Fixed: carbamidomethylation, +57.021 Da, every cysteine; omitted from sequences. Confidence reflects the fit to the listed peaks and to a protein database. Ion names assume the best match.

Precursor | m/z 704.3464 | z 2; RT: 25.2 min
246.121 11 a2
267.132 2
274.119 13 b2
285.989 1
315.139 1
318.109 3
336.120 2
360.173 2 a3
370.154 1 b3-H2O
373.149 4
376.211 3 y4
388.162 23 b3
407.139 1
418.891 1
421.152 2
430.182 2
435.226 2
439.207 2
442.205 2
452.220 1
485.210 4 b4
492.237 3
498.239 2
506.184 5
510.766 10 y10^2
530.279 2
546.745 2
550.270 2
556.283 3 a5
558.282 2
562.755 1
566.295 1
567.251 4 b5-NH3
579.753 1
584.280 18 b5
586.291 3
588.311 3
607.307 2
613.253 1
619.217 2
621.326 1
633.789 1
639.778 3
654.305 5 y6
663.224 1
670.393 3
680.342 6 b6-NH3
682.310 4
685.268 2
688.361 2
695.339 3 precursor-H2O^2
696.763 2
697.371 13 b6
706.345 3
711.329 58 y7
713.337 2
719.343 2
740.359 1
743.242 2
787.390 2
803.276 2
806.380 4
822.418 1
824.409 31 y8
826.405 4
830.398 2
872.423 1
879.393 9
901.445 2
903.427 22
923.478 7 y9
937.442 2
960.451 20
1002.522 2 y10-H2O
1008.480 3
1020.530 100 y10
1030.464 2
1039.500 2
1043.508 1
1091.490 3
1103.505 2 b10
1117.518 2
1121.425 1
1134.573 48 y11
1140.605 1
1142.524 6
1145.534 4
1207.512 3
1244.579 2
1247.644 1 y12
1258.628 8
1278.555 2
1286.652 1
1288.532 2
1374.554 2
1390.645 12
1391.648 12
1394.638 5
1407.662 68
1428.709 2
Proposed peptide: CLNPVIGYDAASK
Probability: 99%
Modified residues: only the fixed ones
Formula: C61H98N16O20S
Monoisotopic mass: 1406.6864 Da
Cleavages seen: 9 of 12
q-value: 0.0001
Protein: fumarate hydratase (PDIGIT_LOCUS1546, A0A9W4U513)
Protein's organism: Periconia digitata
Measured neutral mass: 1406.678 Da
Termini: one end was not made by the enzyme
Residues the ladder does not order: Y8-D9, A11-K13

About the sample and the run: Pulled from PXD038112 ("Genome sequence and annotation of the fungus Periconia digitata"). The biological source of the sample is Periconia digitata. Sample details: strain: Y3 (CNCM I-4278); material: mycelium. Cleavage enzyme: trypsin. Which instrument? timsTOF Pro.